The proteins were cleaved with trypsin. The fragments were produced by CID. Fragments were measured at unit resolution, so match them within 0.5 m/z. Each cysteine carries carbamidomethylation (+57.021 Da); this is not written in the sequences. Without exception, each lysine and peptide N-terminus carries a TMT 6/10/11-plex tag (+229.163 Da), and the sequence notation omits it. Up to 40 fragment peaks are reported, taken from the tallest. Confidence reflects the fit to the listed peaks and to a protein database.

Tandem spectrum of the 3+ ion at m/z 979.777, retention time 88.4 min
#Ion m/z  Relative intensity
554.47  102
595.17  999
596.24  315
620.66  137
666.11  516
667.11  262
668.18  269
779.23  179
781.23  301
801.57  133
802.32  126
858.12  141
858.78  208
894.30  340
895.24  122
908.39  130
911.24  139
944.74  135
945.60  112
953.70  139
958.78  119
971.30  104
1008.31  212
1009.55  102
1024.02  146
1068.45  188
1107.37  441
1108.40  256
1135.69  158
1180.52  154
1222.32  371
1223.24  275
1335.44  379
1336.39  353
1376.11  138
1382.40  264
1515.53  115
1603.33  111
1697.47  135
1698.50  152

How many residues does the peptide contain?
Residues: 22.

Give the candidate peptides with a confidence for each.
YCDLLNVDISCDGCDEIAPWHR, 99%

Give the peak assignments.
595.17: y4+, 596.24: y4+ iso1, 620.66: y10++, 666.11: y5+, 667.11: y5+ iso1, 668.18: b3+, 779.23: y6+, 781.23: b4+, 801.57: y13++, 858.78: y14++, 894.30: b5+, 895.24: b5+ iso1, 908.39: y7+, 1008.31: b6+, 1107.37: b7+, 1108.40: b7+ iso1, 1135.69: y19++, 1222.32: b8+, 1223.24: b8+ iso1, 1335.44: b9+, 1336.39: b9+ iso1, 1382.40: b21++, 1515.53: y12+, 1697.47: b12+ or y14-H2O+

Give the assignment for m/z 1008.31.
For m/z 1008.31, the assignment is b6+: the first 6 residues (YCDLLN), charge 1+.

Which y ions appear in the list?
y4, y5, y6, y7, y10, y12, y13, y14 and y19.

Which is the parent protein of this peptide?
Zinc finger ZZ-type and EF-hand domain-containing protein 1 (Zzef1, Q5SSH7), residues 1771 to 1792.

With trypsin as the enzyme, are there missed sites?
The peptide contains none.